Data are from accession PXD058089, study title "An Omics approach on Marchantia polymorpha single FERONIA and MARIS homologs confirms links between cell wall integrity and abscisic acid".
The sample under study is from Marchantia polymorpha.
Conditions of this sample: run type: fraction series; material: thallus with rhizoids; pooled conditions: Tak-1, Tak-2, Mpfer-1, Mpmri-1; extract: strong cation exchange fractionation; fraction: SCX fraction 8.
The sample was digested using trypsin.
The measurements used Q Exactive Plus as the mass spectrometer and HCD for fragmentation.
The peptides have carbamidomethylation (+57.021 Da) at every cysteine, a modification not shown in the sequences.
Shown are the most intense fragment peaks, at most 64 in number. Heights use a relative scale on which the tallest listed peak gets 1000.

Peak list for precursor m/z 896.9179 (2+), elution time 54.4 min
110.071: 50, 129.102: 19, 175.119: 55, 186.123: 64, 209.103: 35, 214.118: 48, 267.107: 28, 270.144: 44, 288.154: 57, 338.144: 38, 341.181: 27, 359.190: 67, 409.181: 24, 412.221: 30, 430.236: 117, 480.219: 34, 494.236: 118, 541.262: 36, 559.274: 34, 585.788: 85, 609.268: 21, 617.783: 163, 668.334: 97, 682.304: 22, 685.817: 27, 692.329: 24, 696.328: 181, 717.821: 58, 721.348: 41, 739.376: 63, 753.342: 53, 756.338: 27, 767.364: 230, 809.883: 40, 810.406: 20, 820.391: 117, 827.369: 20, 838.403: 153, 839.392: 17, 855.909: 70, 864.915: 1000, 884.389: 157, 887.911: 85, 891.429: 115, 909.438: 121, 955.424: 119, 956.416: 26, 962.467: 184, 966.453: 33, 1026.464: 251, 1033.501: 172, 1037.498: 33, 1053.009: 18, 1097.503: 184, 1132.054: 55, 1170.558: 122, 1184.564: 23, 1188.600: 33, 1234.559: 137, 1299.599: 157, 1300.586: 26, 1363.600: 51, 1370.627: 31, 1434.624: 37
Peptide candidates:
- SSLAAEHAAAGAFDTAM[+15.9949]R: secure, 99%
Modified residues: oxidation on M17
Molecular formula: C74H117N23O27S
Theoretical neutral mass: 1791.8210 Da
Precursor error: +0.1 ppm
Matched intensity: 90%
Bond coverage: 14 of 17
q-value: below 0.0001
Neutral mass: 1791.821 Da
Order taken from the database: T15-M17
Peak identities: prec-CH4SO++ 864.915, y10+ 1026.464, b8+ 767.364, y11+ 1097.503, y10-CH4SO+ 962.467, b7+ 696.328, y11-CH4SO+ 1033.501, y12++ 617.783, y8+ 884.389, b14+ 1299.599, b9+ 838.403, y12+ 1234.559, y12-CH4SO+ 1170.558, b10+ 909.438, y9+ 955.424, y4+ 494.236, y4-CH4SO+ 430.236, b9-H2O+ 820.391, b10-H2O+ 891.429, a7+ 668.334, prec-H2O++ 887.911, y12-CH4SO++ 585.788, b4+ 359.190, y14++ 717.821, b3+ 288.154, y1+ 175.119, y15++ 753.342, y13+ 1363.600, imm H 110.071, int. AAA 214.118, b3-H2O+ 270.144, y16++ 809.883, int. AEH 338.144, b6-H2O+ 541.262, int. HA 209.103, b6+ 559.274, b11+ 966.453, b12+ 1037.498, b5-H2O+ 412.221, int. EH 267.107, b4-H2O+ 341.181, y6+ 756.338, int. AAEH 409.181, y6-CH4SO+ 692.329, b13+ 1184.564, y13++ 682.304, y5+ 609.268, y7+ 827.369, a9+ 810.406